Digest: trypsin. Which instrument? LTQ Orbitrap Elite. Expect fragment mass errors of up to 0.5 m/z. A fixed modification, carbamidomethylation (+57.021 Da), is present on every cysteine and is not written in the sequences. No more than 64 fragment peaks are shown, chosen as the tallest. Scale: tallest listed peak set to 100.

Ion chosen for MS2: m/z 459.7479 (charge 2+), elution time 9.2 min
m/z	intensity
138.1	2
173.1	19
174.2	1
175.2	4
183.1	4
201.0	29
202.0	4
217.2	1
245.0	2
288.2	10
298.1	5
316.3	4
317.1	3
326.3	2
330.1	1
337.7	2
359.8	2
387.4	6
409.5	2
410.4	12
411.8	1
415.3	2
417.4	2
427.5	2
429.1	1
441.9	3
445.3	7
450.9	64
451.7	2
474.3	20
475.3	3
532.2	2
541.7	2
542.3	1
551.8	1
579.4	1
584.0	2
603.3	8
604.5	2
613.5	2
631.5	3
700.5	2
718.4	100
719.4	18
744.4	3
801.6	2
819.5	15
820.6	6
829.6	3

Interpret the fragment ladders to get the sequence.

Since the precursor at m/z 459.7479 has charge 2+, its neutral mass is 917.481 Da.

y series, C-terminal end first, starting from the mass of water plus a proton (19.018):
y1 175.2: +156.2 = R
y3 387.4: +212.2 = maybe D + P, or L/I + V; order not shown
y4 474.3: +86.9 = S
y5 603.3: +129.0 = E
y6 718.4: +115.1 = D
y7 819.5: +101.1 = T
Delta mass, final y ion to intact peptide (MH+): 99.0 = V

b ladder as read from the N-terminus, with a proton (1.007) as the base:
b2 201.0: +200.0 = maybe A + E, or L/I + S, or T + V; order not shown
b3 316.3: +115.3 = D
b4 445.3: +129.0 = E
b? 631.5: +186.2 = maybe W, or A + D, or E + G, or S + V; order not shown
b? 744.4: +112.9 = L/I
Step from the last b ion to MH+ less water: 156.1 = R

b 631.5 plus y 387.4 differs from the neutral mass plus two protons by 99.4 = V

The peptide that matches is VTDESVIR, with a calculated mass of 917.482 Da. The ladders do not distinguish L from I.

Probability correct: 99%
Peak labels:
y6	718.4
precursor-H2O²⁺	450.9
b2	201.0
y4	474.3
a2	173.1
y6 M+1	719.4
y7	819.5
y7²⁺	410.4
y2 or a3	288.2
y5	603.3
b4	445.3
y7 M+1	820.6
y3	387.4
b3-H2O	298.1
y1	175.2
b2-H2O	183.1
b3	316.3
y4 M+1	475.3
b7	744.4
b6	631.5
y6-H2O	700.5
y5 M+1	604.5